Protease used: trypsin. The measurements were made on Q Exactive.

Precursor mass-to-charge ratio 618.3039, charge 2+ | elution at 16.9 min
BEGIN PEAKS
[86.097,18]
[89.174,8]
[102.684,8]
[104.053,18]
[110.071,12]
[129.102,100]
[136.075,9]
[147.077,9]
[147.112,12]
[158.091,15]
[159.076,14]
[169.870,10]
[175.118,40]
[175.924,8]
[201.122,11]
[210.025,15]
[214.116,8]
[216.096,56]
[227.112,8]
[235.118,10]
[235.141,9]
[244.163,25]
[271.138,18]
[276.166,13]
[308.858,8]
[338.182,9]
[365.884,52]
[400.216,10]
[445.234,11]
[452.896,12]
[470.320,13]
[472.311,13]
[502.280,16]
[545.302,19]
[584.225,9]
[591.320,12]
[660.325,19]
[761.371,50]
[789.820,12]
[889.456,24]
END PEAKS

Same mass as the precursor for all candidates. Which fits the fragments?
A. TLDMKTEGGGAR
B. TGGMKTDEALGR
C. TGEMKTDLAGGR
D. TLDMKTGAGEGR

B
Counting the matched b and y ions gives 1 for A, 8 for B, 2 for C and 1 for D.

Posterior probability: 99%
What each peak is: y1 (175.118), y5 (545.302), y6 (660.325), y7 (761.371), y8 (889.456), y8++ (445.234), b2 (159.076), b3 (216.096), y1-NH3 (158.091), Imm-L/I (86.097), Imm-M (104.053)